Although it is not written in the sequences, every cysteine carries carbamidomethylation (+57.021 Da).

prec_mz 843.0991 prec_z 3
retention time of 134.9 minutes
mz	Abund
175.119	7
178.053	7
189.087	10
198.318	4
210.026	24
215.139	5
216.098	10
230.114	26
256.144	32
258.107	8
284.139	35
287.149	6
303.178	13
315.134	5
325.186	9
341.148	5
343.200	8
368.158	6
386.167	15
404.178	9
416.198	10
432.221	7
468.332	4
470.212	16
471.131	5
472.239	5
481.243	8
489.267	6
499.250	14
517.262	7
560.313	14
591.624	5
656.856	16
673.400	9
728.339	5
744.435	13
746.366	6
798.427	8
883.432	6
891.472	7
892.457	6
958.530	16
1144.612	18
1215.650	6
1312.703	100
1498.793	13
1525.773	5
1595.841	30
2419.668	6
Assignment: TSSGALTQWPWPAWDVALKEQR (prob. 0.99)
Chemical formula: C116H171N31O33
Calculated monoisotopic mass: 2526.2656 Da
Precursor mass error: +3.9 ppm
Matched intensity: 77%
Bond coverage: 16 of 21
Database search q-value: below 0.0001
Measured neutral mass: 2526.275 Da
Assignments:
175.119 y1
189.087 b2
215.139 int(LT)
216.098 int(SGA)
230.114 int(TQ)
256.144 int(WP-CO)
258.107 b3-H2O
284.139 int(WP)
303.178 y2
315.134 b4-H2O
325.186 int(LTQ-H2O)
343.200 int(LTQ)
386.167 b5-H2O
404.178 b5
432.221 y3
489.267 a6
499.250 b6-H2O
517.262 b6
560.313 y4
656.856 y11++
673.400 y5
744.435 y6
746.366 b8
798.427 y13++
958.530 y8
1144.612 y9
1215.650 y10
1312.703 y11
1498.793 y12
1595.841 y13

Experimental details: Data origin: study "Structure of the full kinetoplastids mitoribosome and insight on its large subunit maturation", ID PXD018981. Organisms in this study: Leishmania tarentolae and Trypanosoma cruzi cruzi. The peptides result from digestion with trypsin. Instrument: Q Exactive; fragmentation: HCD.